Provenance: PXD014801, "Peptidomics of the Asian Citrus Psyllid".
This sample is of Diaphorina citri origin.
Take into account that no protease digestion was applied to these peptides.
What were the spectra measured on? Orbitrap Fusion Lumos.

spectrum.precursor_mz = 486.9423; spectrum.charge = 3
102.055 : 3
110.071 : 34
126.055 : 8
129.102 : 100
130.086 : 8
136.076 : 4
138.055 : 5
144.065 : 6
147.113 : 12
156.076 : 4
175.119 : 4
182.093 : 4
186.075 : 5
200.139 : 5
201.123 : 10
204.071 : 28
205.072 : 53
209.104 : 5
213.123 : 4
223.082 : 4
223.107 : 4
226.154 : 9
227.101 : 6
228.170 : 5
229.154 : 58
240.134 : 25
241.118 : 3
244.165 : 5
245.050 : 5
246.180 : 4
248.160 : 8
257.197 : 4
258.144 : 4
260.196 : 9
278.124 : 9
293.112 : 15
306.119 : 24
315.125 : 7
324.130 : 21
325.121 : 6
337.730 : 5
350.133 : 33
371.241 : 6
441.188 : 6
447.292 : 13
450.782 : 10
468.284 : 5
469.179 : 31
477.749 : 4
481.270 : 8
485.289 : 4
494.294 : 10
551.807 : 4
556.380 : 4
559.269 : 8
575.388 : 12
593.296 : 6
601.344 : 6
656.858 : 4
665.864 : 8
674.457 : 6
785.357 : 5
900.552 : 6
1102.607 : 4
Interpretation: KEVDSPEVKAKTK, secure, 99%
Modified residues: none; Calculated mass: 1457.8090 Da; Mass error: -2.7 ppm; Share of listed intensity explained: 37%; Cleavages seen: 10 of 12; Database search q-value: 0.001; Residues the ladder does not order: P6-E7, A10-K11
Labelled peaks:
147.11 → y1
248.16 → y2
447.29 → y4
575.39 → y5
674.46 → y6
337.73 → y6^2
900.55 → y8
450.78 → y8^2
494.29 → y9^2
1102.61 → y10
551.81 → y10^2
601.34 → y11^2
665.86 → y12^2
258.14 → b2
559.27 → b5
785.36 → b7
656.86 → b12^2
129.10 → y1-H2O
130.09 → y1-NH3
485.29 → y9-H2O^2
240.13 → b2-H2O
241.12 → b2-NH3
481.27 → precursor-NH3^3
102.06 → immonium E